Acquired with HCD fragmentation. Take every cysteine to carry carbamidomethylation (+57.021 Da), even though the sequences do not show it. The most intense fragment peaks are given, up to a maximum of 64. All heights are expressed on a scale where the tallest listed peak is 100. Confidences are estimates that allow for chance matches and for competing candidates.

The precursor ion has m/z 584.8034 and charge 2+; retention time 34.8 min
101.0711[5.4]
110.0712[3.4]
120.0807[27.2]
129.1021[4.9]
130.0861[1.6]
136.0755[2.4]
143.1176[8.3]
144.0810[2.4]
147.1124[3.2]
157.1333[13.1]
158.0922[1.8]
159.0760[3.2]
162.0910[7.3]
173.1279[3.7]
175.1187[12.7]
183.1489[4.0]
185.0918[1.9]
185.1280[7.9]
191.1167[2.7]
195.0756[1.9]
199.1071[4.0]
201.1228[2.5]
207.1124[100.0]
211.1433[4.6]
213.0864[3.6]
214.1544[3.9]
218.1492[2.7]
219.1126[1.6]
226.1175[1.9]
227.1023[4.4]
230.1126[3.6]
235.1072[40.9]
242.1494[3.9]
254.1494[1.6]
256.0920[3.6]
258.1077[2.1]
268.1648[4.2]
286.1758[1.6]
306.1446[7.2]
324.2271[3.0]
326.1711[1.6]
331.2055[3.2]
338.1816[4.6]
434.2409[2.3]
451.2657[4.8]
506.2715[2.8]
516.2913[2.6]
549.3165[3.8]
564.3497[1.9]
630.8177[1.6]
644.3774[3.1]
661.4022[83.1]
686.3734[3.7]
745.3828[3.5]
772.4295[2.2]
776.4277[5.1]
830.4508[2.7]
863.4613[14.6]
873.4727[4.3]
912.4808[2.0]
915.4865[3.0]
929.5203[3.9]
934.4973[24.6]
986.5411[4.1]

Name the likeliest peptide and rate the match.
SFASDPILYR
Certainty: near certain

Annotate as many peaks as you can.
- 120.0807: imm. F
- 136.0755: imm. Y
- 158.0922: y1-NH3
- 159.0760: internal AS
- 175.1187: y1
- 183.1489: internal PI-CO
- 185.0918: internal DP-CO
- 191.1167: internal FA-CO
- 207.1124: a2
- 211.1433: internal PI
- 213.0864: internal DP
- 219.1126: internal FA
- 235.1072: b2
- 306.1446: b3
- 324.2271: internal PIL
- 326.1711: internal DPI
- 331.2055: y5++
- 338.1816: y2
- 434.2409: y3-NH3
- 451.2657: y3
- 564.3497: y4
- 644.3774: y5-NH3
- 661.4022: y5
- 776.4277: y6
- 863.4613: y7
- 934.4973: y8

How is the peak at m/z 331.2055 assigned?
Assignment for m/z 331.2055: y5++, i.e. the last 5 residues (PILYR), charge 2+.

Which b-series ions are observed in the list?
b2 and b3.

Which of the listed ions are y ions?
y1, y2, y3, y4, y5, y6, y7 and y8.

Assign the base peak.
The ion a2 gives the peak at m/z 207.1124; it corresponds to the first 2 residues (SF), charge 1+, minus CO.